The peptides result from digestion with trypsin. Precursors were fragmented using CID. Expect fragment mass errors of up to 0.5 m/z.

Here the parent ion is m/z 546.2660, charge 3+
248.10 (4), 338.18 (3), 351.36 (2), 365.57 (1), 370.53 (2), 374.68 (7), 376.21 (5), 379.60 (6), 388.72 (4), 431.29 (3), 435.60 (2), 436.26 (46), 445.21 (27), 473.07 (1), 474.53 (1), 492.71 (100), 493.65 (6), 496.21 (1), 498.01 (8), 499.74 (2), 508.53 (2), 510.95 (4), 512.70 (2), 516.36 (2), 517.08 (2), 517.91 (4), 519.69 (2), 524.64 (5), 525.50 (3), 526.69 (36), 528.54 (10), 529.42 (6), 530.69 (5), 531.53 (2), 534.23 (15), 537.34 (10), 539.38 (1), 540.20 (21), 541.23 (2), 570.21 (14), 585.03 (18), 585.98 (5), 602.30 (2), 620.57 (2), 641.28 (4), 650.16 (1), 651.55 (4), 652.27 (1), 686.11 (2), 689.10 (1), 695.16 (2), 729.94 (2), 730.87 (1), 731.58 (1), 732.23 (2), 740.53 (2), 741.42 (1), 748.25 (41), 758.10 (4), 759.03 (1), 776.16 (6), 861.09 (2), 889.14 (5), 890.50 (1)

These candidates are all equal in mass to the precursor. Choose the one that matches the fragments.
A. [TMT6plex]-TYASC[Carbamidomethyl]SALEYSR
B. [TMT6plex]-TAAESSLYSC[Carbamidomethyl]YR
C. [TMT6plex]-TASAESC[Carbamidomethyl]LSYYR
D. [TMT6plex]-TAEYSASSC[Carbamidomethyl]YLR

B, [TMT6plex]-TAAESSLYSC[Carbamidomethyl]YR. b and y ions matched: 2 for A, 14 for B, 8 for C and 1 for D.

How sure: 99%
Fragment ions: 338.18 -> y2+; 388.72 -> b6++; 431.29 -> y6++; 436.26 -> b7-H2O++; 445.21 -> b7++ or a3+; 498.01 -> y3+; 526.69 -> b8++; 540.20 -> prec-H2O+++; 570.21 -> b9++; 585.03 -> y4+; 585.98 -> y4+ iso1; 602.30 -> b4+; 748.25 -> y5+; 776.16 -> b6+; 861.09 -> y6+